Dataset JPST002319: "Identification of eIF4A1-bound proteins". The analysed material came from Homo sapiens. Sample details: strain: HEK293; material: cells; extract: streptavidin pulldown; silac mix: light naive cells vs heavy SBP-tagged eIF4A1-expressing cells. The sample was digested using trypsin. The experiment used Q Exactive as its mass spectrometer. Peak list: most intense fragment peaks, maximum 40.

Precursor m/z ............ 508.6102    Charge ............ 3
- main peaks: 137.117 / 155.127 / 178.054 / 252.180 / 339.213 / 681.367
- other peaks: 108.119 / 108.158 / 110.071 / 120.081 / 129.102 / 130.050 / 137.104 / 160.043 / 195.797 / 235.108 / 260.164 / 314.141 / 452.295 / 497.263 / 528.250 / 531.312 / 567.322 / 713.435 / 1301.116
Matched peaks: y1 = 155.13; y2 = 252.18; y3 = 339.21; y4 = 452.30; y5 = 567.32; y6 = 681.37; y9^2 = 497.26; b2^2 = 137.12; b4 = 531.31; b9-NH3^2 = 528.25
Matches:
1) K[Label:13C(6)15N(2)]K[Label:13C(6)15N(2)]EEPSQNDISPK[Label:13C(6)15N(2)] (0.99)
Modified residues: a heavy SILAC label on K1, a heavy SILAC label on K2 and a heavy SILAC label on K13
Explained intensity: 62%
Bond coverage: 8 of 12
Protein match: Nucleolar RNA helicase 2 (DDX21, Q9NR30)
Protein positions: 79-91
Precursor neutral mass: 1522.809 Da
Order taken from the database: P5-Q7